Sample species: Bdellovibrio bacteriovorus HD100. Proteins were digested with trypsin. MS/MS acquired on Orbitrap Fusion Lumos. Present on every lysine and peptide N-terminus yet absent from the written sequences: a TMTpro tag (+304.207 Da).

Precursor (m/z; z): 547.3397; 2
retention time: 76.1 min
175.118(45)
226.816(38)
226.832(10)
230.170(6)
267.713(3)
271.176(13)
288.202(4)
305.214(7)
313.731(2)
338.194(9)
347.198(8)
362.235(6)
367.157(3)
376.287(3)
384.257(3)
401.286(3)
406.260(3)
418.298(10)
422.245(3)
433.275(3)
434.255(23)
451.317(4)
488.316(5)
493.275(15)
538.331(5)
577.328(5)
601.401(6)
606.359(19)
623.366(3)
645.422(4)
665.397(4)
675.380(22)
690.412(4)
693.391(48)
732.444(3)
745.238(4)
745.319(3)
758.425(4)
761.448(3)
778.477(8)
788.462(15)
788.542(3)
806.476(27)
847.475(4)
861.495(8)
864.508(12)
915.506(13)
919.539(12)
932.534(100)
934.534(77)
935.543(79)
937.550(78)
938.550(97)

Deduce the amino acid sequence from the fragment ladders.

For precursor m/z 547.3397 and charge 2+: neutral mass 1092.665 Da.

y series (read from the C-terminus; start 19.018, water plus a proton):
y1 175.118: +156.100 = R
y2 288.202: +113.084 = L/I
y3 401.286: +113.084 = L/I
y4 488.316: +87.030 = S
y5 601.401: +113.085 = L/I
y6 732.444: +131.043 = M
MH+ minus the last y ion: 361.23 = G with the terminal +304.21

We read the b series from the N-terminus, starting from a proton (1.007):
b1 362.235: +361.228 = G with the terminal +304.21
b2 493.275: +131.040 = M
b3 606.359: +113.084 = L/I
b4 693.391: +87.032 = S
b5 806.476: +113.085 = L/I
MH+ minus water minus the last b ion: 269.19 = perhaps L/I + R (order unknown)

matched_peptide = GMLSLIR; calculated_mass = 1092.665 Da. The mass differences alone cannot distinguish L from I.

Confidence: 0.99
Fragment annotation:
  175.118 y1
  271.176 y2-17
  288.202 y2
  305.214 intact tag
  362.235 b1
  384.257 y3-17
  401.286 y3
  488.316 y4
  493.275 b2
  538.331 parent-18^2
  601.401 y5
  606.359 b3
  665.397 a4
  675.380 b4-18
  693.391 b4
  732.444 y6
  778.477 a5
  788.462 b5-18
  806.476 b5